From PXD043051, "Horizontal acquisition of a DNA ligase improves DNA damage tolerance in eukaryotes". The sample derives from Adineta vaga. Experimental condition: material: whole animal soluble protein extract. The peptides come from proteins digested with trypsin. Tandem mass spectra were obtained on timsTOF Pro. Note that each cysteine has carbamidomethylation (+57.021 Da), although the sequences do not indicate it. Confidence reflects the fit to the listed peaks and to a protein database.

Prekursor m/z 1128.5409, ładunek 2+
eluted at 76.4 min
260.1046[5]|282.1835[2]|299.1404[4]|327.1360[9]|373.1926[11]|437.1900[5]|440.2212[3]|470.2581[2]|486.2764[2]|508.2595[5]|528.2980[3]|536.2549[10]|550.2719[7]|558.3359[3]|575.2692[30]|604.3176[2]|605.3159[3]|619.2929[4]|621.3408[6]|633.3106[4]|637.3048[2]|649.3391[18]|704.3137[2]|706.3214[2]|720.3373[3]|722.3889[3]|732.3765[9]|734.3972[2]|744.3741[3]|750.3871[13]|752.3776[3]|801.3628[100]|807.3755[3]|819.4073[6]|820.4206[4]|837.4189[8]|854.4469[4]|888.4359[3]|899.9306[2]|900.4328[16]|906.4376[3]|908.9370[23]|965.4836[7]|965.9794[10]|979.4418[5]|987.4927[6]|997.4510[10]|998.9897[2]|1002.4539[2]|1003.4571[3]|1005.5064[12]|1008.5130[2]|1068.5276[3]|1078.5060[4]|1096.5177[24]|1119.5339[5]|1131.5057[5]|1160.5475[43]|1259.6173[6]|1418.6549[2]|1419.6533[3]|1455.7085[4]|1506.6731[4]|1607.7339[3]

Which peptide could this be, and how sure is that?
VCLYLTSCVPYVPEPDDTK
Reliability: confident
Alternative assignments: none

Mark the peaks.
801.36  y7
1160.55  y10
575.27  y5
1096.52  b9
649.34  b5
900.43  y8
750.39  b6
373.19  b3
536.25  b4
997.45  b8
732.38  b6-H2O
837.42  b7
550.27  internal-CLYL
1259.62  y11
819.41  b7-H2O
621.34  a5
979.44  b8-H2O
260.10  b2
508.26  a4
1119.53  prec-H2O++
1078.51  b9-H2O
1506.67  y13
1455.71  b12
1419.65  y12
1607.73  y14
722.39  a6
1068.53  a9
704.31  y6
998.99  y17++

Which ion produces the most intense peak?
What appears at m/z 801.3628 is y7, namely the last 7 residues (PEPDDTK), charge 1+.

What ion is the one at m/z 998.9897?
That's y17++ at m/z 998.9897, in other words the last 17 residues (LYLTSCVPYVPEPDDTK), charge 2+.